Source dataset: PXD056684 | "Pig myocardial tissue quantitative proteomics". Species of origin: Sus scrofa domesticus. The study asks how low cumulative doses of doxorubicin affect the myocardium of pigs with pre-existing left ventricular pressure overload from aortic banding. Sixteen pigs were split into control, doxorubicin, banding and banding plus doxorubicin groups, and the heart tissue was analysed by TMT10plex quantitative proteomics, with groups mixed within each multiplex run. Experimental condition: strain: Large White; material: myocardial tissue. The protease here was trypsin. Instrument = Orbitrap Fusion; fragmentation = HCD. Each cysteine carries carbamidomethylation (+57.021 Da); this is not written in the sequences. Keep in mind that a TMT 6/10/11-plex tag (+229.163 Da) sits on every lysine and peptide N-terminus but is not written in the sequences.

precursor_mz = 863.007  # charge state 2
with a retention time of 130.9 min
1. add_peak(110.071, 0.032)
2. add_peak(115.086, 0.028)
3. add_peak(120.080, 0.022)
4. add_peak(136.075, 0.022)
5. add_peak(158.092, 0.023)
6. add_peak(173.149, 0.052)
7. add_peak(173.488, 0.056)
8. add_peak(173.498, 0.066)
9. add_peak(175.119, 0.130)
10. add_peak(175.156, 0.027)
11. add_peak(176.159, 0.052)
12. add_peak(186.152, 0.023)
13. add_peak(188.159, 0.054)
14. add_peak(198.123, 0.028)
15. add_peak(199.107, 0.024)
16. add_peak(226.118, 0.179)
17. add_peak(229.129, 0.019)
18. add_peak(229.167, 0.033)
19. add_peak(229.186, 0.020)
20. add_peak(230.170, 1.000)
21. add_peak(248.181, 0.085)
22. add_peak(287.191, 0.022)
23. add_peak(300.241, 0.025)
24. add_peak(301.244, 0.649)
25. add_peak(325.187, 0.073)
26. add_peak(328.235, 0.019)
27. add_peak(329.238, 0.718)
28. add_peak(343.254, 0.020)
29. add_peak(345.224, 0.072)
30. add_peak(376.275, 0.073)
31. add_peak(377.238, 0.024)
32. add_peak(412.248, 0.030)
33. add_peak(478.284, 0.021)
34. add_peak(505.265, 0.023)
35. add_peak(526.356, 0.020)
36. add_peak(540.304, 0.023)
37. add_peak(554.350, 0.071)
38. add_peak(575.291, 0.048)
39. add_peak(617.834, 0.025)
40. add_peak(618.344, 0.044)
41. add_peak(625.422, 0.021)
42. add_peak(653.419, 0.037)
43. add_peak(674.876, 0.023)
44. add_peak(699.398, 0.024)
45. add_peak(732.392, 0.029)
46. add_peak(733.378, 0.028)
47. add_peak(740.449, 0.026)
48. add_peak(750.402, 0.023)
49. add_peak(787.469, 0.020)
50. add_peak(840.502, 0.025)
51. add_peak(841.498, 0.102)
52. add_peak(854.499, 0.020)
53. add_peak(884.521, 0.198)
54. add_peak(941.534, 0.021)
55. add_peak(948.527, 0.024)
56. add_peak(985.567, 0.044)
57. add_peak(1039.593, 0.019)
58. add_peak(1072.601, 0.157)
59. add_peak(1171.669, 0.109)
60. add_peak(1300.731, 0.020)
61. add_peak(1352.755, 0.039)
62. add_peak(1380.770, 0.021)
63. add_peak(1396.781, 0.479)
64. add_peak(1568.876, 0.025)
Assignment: VPQVSTPTLVEVAR
Conf.: firm, 99%
Mods: only the fixed ones | Molecular formula: C74[13C]4H134N19[15N]O23 | Bond coverage: 9 of 13
What each peak is: 175.119 [y1], 345.224 [y3], 787.469 [y7], 884.521 [y8], 985.567 [y9], 1072.601 [y10], 1171.669 [y11], 1396.781 [y13], 329.238 [b1], 554.350 [b3], 653.419 [b4], 740.449 [b5], 841.498 [b6], 1039.593 [b8], 158.092 [y1-NH3], 229.129 [y2-NH3], 301.244 [a1], 526.356 [a3], 625.422 [a4], 854.499 [p-NH3 2+], 198.123 [int. PQ-CO], 199.107 [int. TP], 226.118 [int. PQ], 325.187 [int. PQV], 540.304 [int. PTLVE], 230.170 [tag ion]